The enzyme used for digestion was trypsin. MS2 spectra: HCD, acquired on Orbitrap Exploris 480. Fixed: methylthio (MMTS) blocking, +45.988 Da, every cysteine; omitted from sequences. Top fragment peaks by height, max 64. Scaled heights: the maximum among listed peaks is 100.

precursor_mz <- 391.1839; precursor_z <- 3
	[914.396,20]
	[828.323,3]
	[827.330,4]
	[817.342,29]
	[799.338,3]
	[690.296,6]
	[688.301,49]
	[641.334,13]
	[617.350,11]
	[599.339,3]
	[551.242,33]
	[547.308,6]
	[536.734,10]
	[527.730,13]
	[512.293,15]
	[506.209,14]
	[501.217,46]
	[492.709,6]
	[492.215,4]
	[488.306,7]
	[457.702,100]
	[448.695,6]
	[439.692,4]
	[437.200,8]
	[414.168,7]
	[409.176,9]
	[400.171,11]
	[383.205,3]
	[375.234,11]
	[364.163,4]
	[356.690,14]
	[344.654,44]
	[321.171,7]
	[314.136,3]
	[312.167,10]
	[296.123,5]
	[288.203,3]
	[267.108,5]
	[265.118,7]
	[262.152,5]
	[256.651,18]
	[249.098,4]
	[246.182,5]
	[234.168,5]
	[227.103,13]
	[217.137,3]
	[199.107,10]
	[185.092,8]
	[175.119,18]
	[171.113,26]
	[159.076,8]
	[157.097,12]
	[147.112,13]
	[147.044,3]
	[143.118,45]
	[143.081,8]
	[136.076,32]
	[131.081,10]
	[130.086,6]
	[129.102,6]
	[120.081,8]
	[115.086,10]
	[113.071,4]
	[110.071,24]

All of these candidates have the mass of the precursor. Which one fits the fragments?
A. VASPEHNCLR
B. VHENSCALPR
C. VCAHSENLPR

Pick A, VASPEHNCLR. How many b and y ions match? 13 for A, 2 for B and 2 for C.

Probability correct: 99%
Ion assignments:
110.071,imm. H
131.081,internal AS-CO
143.118,a2
157.097,internal SP-CO
159.076,internal AS
171.113,b2
175.119,y1
185.092,internal SP
199.107,internal PE-CO
227.103,internal PE
249.098,internal EH-H2O
267.108,internal EH
288.203,y2
296.123,internal SPE-H2O
314.136,internal SPE
344.654,y5++
364.163,internal PEH
400.171,y6-H2O++
409.176,y6++
437.200,y3
448.695,y7-H2O++
457.702,y7++
492.215,y8-H2O++
492.709,y8-NH3++
501.217,y8++
527.730,y9-H2O++
536.734,y9++
551.242,y4
688.301,y5
799.338,y6-H2O
817.342,y6
914.396,y7